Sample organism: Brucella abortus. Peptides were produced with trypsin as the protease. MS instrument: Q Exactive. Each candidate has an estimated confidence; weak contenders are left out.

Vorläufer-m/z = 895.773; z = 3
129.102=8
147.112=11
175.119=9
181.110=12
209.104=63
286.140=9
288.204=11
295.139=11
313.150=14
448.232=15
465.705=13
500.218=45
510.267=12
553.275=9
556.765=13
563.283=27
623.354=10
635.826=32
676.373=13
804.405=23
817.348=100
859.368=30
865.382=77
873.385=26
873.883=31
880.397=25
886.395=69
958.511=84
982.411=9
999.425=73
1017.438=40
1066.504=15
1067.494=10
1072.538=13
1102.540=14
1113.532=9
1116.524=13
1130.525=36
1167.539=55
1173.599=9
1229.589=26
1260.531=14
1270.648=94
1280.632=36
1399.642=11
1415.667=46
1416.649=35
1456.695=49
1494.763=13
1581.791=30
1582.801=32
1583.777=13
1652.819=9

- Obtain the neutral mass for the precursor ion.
  Subtract 1.00728 from the m/z and multiply the result by 3: 2684.297 Da.

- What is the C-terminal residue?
  K (lysine).

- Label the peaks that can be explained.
  y1-H2O (129.102), y1 (147.112), int(VGE) (286.140), int(PTN-H2O) (295.139), int(PTN) (313.150), b8++ (465.705), b9-H2O++ (500.218), b10-H2O++ (556.765), y5 (563.283), y12++ (635.826), y6 (676.373), b7 (859.368), y9 (958.511), b9-H2O (999.425), b9 (1017.438), y10 (1072.538), b10 (1130.525), y11 (1173.599), b11 (1229.589), y12 (1270.648), b13 (1415.667), y14 (1456.695)

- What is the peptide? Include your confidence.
  QRGESWDASIVGEPTNPNALGDMIK
Reliability: 99%
Probable second peptide in the scan: HASTLLTFDAVADC(+57.02)IR, 2+, precursor 895.45. Ions: y1 (175.119), b2 (209.104), y2 (288.204), y3 (448.232), b5 (510.267), b6 (623.354), y7 (804.405), y9 (1066.504), y10 (1167.539), y11 (1280.632), y13 (1494.763), y14 (1581.791), y15 (1652.819)